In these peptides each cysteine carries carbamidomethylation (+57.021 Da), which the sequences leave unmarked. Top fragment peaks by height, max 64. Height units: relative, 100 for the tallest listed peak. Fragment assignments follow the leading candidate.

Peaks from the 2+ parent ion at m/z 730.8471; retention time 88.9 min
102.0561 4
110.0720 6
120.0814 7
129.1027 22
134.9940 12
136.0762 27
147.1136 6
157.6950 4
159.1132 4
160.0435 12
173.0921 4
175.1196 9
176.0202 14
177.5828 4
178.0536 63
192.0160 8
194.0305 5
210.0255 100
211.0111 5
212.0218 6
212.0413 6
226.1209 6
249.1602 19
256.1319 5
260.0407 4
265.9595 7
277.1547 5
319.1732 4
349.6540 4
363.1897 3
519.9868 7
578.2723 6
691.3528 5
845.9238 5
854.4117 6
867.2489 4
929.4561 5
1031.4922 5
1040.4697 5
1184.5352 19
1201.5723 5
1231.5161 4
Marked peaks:
- y1 +R, 175.1196
- y3 +SG, 319.1732
- y5 +QM, 578.2723
- y6 +I, 691.3528
- y7 +Y, 854.4117
- y9 +GE, 1040.4697
- y11 +GS, 1184.5352
- b2 +YI, 277.1547
- a2, 249.1602
- Imm-E, 102.0561
- Imm-Y, 136.0762
Best hit: YIGSGEYIQMSGR
Conf.: 99%
Other contenders: none close
Elemental formula: C63H97N17O21S
Theoretical neutral mass: 1459.6766 Da
Precursor error: +2.1 ppm
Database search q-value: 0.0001
Precursor neutral mass: 1459.680 Da
Stretches of unproven order: Y1-I2, G3-S4, G5-E6, Q9-M10, S11-G12

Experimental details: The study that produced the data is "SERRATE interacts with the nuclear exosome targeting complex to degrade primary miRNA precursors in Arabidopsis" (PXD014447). This sample is of Arabidopsis thaliana origin. Proteins were digested with trypsin. The data come from Q Exactive.